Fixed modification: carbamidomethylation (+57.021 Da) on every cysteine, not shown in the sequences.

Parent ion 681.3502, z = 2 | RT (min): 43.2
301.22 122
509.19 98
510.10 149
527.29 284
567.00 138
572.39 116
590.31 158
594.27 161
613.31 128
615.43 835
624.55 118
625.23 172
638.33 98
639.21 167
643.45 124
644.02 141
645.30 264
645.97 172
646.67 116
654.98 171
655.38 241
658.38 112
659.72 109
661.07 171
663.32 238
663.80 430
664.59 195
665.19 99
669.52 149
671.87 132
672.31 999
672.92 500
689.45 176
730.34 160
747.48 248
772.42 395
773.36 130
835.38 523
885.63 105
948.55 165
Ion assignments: 615.43 -> y6; 672.31 -> y7; 835.38 -> y8; 948.55 -> y9; 301.22 -> b3; 527.29 -> b5; 747.48 -> b7; 730.34 -> b7-NH3
Candidate sequences:
1) SNVLLYGPPGCGK (prob. 0.99)
Chemical formula: C60H96N16O18S | Cleavages seen: 5 of 12 | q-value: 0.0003 | Neutral mass: 1360.686 Da

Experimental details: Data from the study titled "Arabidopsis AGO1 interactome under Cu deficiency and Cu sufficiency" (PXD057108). The material is from Arabidopsis thaliana. Experimental condition: strain: Col-0; material: seedlings; time: 12 days growth; extract: Strep-Tactin affinity purification of TST-AGO1 complexes. The peptides come from proteins digested with trypsin. How were the spectra acquired? On Orbitrap Fusion, using CID. Fragments were measured at unit resolution, so match them within 0.5 m/z.